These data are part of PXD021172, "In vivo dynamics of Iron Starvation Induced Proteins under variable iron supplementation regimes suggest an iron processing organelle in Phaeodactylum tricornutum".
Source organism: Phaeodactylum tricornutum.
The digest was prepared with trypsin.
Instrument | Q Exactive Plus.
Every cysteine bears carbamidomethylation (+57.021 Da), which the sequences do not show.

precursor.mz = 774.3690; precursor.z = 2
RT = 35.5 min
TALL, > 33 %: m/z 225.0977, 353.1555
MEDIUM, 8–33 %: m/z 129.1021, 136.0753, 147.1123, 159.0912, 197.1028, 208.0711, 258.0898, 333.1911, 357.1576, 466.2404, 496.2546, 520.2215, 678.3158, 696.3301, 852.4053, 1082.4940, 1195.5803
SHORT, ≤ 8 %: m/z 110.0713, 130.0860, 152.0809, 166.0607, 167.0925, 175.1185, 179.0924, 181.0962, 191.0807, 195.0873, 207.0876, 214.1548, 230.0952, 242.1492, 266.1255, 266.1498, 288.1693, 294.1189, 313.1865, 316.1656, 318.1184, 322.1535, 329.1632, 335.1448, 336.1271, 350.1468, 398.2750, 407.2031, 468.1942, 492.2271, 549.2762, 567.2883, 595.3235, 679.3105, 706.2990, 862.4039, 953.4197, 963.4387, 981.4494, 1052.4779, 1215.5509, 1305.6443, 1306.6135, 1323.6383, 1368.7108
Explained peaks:
110.0713  immonium H
129.1021  y1-H2O
130.0860  y1-NH3
136.0753  immonium Y
147.1123  y1
159.0912  immonium W
197.1028  a2
207.0876  b2-H2O
214.1548  internal-QL-CO
225.0977  b2
230.0952  internal-PC-CO
242.1492  internal-QL
258.0898  internal-PC
266.1255  internal-HQ
316.1656  y2-NH3
322.1535  internal-YW-CO
333.1911  y2
335.1448  b3-H2O
336.1271  b3-NH3
350.1468  internal-YW
353.1555  b3
357.1576  internal-PCV
466.2404  b4
496.2546  y3
520.2215  internal-PCVY
549.2762  b5-H2O
567.2883  b5
595.3235  y4
678.3158  b6-H2O
696.3301  b6
706.2990  internal-PCVYW
852.4053  y6
953.4197  b8
963.4387  y7-H2O
981.4494  y7
1052.4779  b9
1082.4940  y8
1195.5803  y9
1215.5509  b10
1306.6135  y10-NH3
1323.6383  y10
Peptide: SHQLTEPCVYWK
Confidence: 99%
Modifications: only the fixed ones | Chemical formula: C70H102N18O20S | Precursor mass error: -0.3 ppm | Matched intensity: 84% | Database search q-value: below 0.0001 | From protein: Clathrin heavy chain linker core motif domain-containing protein (PTTT1_LOCUS16091, A0A8J9S407) | Taxon: Phaeodactylum tricornutum | Order not shown by the fragments: S1-H2, P7-C8